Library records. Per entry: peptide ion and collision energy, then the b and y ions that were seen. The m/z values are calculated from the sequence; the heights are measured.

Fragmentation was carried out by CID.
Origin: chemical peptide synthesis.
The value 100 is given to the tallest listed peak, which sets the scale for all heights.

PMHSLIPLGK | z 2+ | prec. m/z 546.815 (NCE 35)
```
204.134 (4) y2
229.101 (4) b2
317.218 (1) y3
366.159 (11) b3
414.271 (38) y4
432.769 (100) y8^2+
453.191 (3) b4
473.763 (1) b9^2+
498.289 (12) y9^2+
527.355 (14) y5
566.276 (8) b5
640.439 (9) y6
679.360 (24) b6
727.471 (31) y7
776.412 (1) b7
864.530 (21) y8
889.496 (5) b8
946.518 (3) b9
```

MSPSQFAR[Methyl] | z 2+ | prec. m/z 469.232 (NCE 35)
```
189.135 (2) y1
219.080 (7) b2
360.195 (100) y6^2+
403.165 (5) b4
407.240 (4) y3
531.223 (2) b5
535.299 (1) y4
622.331 (3) y5
719.383 (21) y6
749.329 (1) b7
806.416 (3) y7
```

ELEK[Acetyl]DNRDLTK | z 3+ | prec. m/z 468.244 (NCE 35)
```
147.113 (1) y1
248.160 (2) y2
316.690 (3) y5^2+
361.245 (3) y3
373.711 (43) y6^2+
431.225 (100) y7^2+
476.271 (3) y4
516.278 (72) y8^2+
580.799 (31) y9^2+
657.309 (1) b5
```

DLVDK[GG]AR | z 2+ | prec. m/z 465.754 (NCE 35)
```
175.119 (12) y1
229.118 (61) b2
246.156 (15) y2
328.187 (24) b3
343.179 (1) b5^2+
351.698 (65) y5^2+
408.240 (36) y6^2+
443.214 (9) b4
488.294 (17) y3
603.321 (100) y4
685.352 (8) b5
702.389 (76) y5
756.389 (14) b6
```

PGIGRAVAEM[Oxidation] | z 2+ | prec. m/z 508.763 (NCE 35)
```
155.081 (12) b2
166.053 (46) y1
268.166 (13) b3
276.666 (38) b6^2+
295.096 (18) y2
325.187 (2) b4
326.200 (5) b7^2+
361.719 (10) b8^2+
366.133 (41) y3
426.240 (64) b9^2+
431.726 (5) y8^2+
460.237 (2) y9^2+
465.201 (15) y4
481.288 (15) b5
536.238 (3) y5
552.325 (14) b6
651.394 (100) b7
692.340 (4) y6
722.431 (81) b8
749.361 (34) y7
851.473 (96) b9
862.445 (14) y8
919.467 (21) y9
```

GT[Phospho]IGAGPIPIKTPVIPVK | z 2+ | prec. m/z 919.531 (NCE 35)
```
343.234 (50) y3
352.127 (1) b3
456.318 (9) y4
480.185 (3) b5
497.837 (2) y9^2+
546.363 (5) y10^2+
634.260 (1) b7
642.342 (5) b13^2+
651.431 (8) y12^2+
652.439 (14) y6
679.942 (33) y13^2+
715.461 (9) y14^2+
743.971 (31) y15^2+
747.344 (4) b8
748.418 (3) b15^2+
753.487 (14) y7
796.944 (11) b16^2+
800.513 (100) y16^2+
844.396 (2) b9
846.478 (9) b17^2+
881.582 (8) y8
891.020 (3) y17^2+
957.481 (3) b10
994.666 (8) y9
1085.575 (2) b11
1091.719 (55) y10
1186.623 (3) b12
1204.803 (1) y11
1301.855 (7) y12
1358.877 (3) y13
1382.744 (5) b14
1495.828 (30) b15
```

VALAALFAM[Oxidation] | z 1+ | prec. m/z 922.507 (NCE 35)
```
355.234 (2) b4
384.159 (6) y3
426.271 (11) b5
497.243 (17) y4
539.355 (34) b6
568.280 (12) y5
639.317 (9) y6
686.424 (100) b7
752.401 (14) y7
757.461 (98) b8
```